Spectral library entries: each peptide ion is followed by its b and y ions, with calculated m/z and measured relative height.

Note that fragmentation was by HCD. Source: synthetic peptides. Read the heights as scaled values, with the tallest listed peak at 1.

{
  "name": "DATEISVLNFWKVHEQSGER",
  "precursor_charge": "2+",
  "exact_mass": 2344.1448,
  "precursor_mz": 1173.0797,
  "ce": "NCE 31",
  "ms2": {"175.119": [0.178, "y(1)"],"187.071": [0.031, "b(2)"],"288.119": [0.162, "b(3)"],"304.162": [0.036, "y(2)"],"361.183": [0.062, "y(3)"],"417.162": [0.485, "b(4)"],"448.215": [0.154, "y(4)"],"530.246": [0.232, "b(5)"],"576.274": [0.285, "y(5)"],"617.278": [0.166, "b(6)"],"705.316": [0.325, "y(6)"],"716.346": [0.061, "b(7)"],"758.868": [0.182, "y(12)++"],"815.410": [0.331, "y(13)++"],"829.430": [0.055, "b(8)"],"842.375": [1.000, "y(7)"],"864.944": [0.219, "y(14)++"],"908.460": [0.347, "y(15)++"],"941.444": [0.639, "y(8)"],"943.473": [0.064, "b(9)"],"965.003": [0.279, "y(16)++"],"1029.524": [0.096, "y(17)++"],"1069.538": [0.520, "y(9)"],"1080.048": [0.107, "y(18)++"],"1090.542": [0.264, "b(10)"],"1115.566": [0.198, "y(19)++"],"1255.618": [0.502, "y(10)"],"1402.686": [0.249, "y(11)"],"1503.784": [0.151, "b(13)"],"1516.729": [0.429, "y(12)"],"1629.813": [0.247, "y(13)"],"1728.882": [0.040, "y(14)"],"1815.914": [0.043, "y(15)"]}
}

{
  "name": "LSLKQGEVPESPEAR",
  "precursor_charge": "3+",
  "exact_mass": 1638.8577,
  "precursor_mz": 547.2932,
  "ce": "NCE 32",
  "ms2": {"175.119": [0.042, "y(1)"],"201.123": [0.078, "b(2)"],"236.629": [0.062, "y(4)++"],"246.156": [0.161, "y(2)"],"280.145": [0.016, "y(5)++"],"314.195": [0.008, "b(6)++"],"375.199": [0.022, "y(3)"],"378.716": [0.064, "b(7)++"],"393.193": [0.896, "y(7)++"],"442.302": [0.023, "b(4)"],"442.727": [0.013, "y(8)++"],"472.251": [0.284, "y(4)"],"507.249": [0.011, "y(9)++"],"559.283": [0.641, "y(5)"],"570.361": [0.037, "b(5)"],"627.382": [0.032, "b(6)"],"663.836": [0.025, "y(12)++"],"688.326": [0.319, "y(6)"],"720.378": [0.026, "y(13)++"],"756.425": [0.393, "b(7)"],"763.894": [0.034, "y(14)++"],"785.379": [1.000, "y(7)"],"855.493": [0.246, "b(8)"],"884.447": [0.018, "y(8)"],"1070.511": [0.014, "y(10)"],"1198.570": [0.017, "y(11)"]}
}

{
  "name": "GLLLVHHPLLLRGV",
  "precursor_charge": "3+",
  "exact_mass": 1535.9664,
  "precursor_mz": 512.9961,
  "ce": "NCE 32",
  "ms2": {"118.086": [0.003, "y(1)"],"171.113": [0.264, "b(2)"],"175.108": [0.004, "y(2)"],"284.197": [0.281, "b(3)"],"331.209": [0.027, "y(3)"],"384.261": [0.193, "y(7)++"],"385.737": [0.004, "b(7)++"],"397.281": [0.038, "b(4)"],"434.264": [0.011, "b(8)++"],"444.293": [0.101, "y(4)"],"452.790": [0.308, "y(8)++"],"490.806": [0.006, "b(9)++"],"496.349": [0.010, "b(5)"],"521.319": [0.395, "y(9)++"],"557.377": [0.182, "y(5)"],"570.854": [0.328, "y(10)++"],"627.396": [0.515, "y(11)++"],"633.408": [0.025, "b(6)"],"670.461": [0.094, "y(6)"],"683.938": [0.506, "y(12)++"],"767.514": [1.000, "y(7)"],"770.467": [0.038, "b(7)"],"904.573": [0.306, "y(8)"],"1041.632": [0.044, "y(9)"],"1140.700": [0.012, "y(10)"]}
}

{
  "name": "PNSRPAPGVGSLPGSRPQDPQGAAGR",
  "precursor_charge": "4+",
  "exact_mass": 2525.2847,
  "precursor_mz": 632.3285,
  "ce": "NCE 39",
  "ms2": {"175.119": [0.160, "y(1)"],"212.103": [0.067, "b(2)"],"232.140": [0.030, "y(2)"],"299.135": [0.019, "b(3)"],"303.178": [0.052, "y(3)"],"312.167": [0.066, "b(6)++"],"328.677": [0.032, "y(7)++"],"360.693": [0.022, "b(7)++"],"374.215": [0.026, "y(4)"],"389.204": [0.137, "b(8)++"],"431.236": [0.127, "y(5)"],"438.738": [0.051, "b(9)++"],"455.236": [0.082, "b(4)"],"465.236": [0.033, "y(14)+++"],"467.249": [0.098, "b(10)++"],"498.746": [0.016, "y(10)++"],"510.765": [0.053, "b(11)++"],"559.295": [0.036, "y(6)"],"620.313": [0.033, "y(12)++"],"623.326": [0.165, "b(6)"],"624.322": [0.060, "b(19)+++"],"648.824": [0.130, "y(13)++"],"656.347": [1.000, "y(7)"],"697.350": [0.875, "y(14)++"],"699.359": [0.014, "b(21)+++"],"753.892": [0.034, "y(15)++"],"771.374": [0.026, "y(8)"],"772.404": [0.026, "y(24)+++"],"777.400": [0.272, "b(8)"],"797.408": [0.037, "y(16)++"],"810.418": [0.026, "y(25)+++"],"825.919": [0.098, "y(17)++"],"876.469": [0.048, "b(9)"],"878.466": [0.013, "b(18)++"],"933.490": [0.061, "b(10)"],"996.486": [0.134, "y(10)"],"1020.522": [0.091, "b(11)"],"1133.606": [0.014, "b(12)"]}
}

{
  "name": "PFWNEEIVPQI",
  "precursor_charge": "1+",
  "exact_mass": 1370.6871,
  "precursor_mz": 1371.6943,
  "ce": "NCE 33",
  "ms2": {"245.128": [0.410, "b(2)"],"357.213": [0.117, "y(3)"],"431.208": [0.307, "b(3)"],"545.251": [0.330, "b(4)"],"674.293": [0.454, "b(5)"],"803.336": [1.000, "b(6)"],"916.420": [0.370, "b(7)"],"1015.488": [0.069, "b(8)"]}
}

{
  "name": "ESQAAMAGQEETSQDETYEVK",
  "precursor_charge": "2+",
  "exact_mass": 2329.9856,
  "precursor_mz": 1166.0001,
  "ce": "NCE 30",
  "ms2": {"147.113": [0.226, "y(1)"],"246.181": [0.496, "y(2)"],"345.140": [0.463, "b(3)"],"375.224": [0.216, "y(3)"],"416.178": [0.658, "b(4)"],"487.215": [1.000, "b(5)"],"538.287": [0.444, "y(4)"],"618.255": [0.504, "b(6)"],"639.335": [0.408, "y(5)"],"689.292": [0.167, "b(7)"],"768.377": [0.538, "y(6)"],"883.404": [0.474, "y(7)"],"1011.463": [0.176, "y(8)"],"1098.495": [0.578, "y(9)"],"1199.543": [0.388, "y(10)"],"1328.585": [0.404, "y(11)"],"1457.628": [0.197, "y(12)"],"1642.708": [0.198, "y(14)"]}
}

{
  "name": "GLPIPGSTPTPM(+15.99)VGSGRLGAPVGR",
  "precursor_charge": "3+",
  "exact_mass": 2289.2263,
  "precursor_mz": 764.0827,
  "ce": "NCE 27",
  "ms2": {"171.113": [0.017, "b(2)"],"175.119": [0.008, "y(1)"],"268.166": [0.306, "b(3)"],"381.250": [0.082, "b(4)"],"478.302": [0.012, "b(5)"],"563.328": [0.007, "y(12)++"],"685.372": [0.022, "y(14)++"],"735.896": [0.015, "y(15)++"],"784.422": [0.183, "y(16)++"],"834.946": [0.036, "y(17)++"],"878.462": [0.036, "y(18)++"],"906.973": [0.060, "y(19)++"],"955.499": [1.000, "y(20)++"],"980.520": [0.009, "b(21)++"],"1012.041": [0.026, "y(21)++"],"1060.568": [0.026, "y(22)++"]}
}